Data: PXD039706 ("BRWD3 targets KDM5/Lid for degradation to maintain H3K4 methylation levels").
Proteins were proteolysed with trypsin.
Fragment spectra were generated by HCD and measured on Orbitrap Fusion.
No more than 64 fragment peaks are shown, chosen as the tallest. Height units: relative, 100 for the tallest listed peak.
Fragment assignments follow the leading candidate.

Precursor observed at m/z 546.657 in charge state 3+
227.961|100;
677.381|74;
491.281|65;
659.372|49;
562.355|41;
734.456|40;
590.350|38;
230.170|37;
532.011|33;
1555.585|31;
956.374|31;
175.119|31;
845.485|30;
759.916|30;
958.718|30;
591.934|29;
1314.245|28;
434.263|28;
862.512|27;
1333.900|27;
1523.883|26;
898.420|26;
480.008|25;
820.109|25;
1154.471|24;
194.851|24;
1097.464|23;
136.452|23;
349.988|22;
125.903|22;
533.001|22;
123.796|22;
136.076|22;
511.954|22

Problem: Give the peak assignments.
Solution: 136.076 immonium Y | 175.119 y1 | 230.170 whole tag | 434.263 b2 | 491.281 b3 | 562.355 a4 | 590.350 b4 | 659.372 b5-H2O | 677.381 b5 | 734.456 y6 | 845.485 y7-NH3 | 862.512 y7

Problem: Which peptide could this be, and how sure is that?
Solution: [+229.1629]-GFGVSVQGIIIYR
Confidence: high

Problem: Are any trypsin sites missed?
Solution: Zero missed sites.

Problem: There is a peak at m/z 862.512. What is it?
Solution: m/z 862.512 is identified as y7, representing the last 7 residues (QGIIIYR), charge 1+.

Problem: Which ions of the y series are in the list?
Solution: y1, y6 and y7.

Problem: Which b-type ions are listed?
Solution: b2, b3, b4 and b5.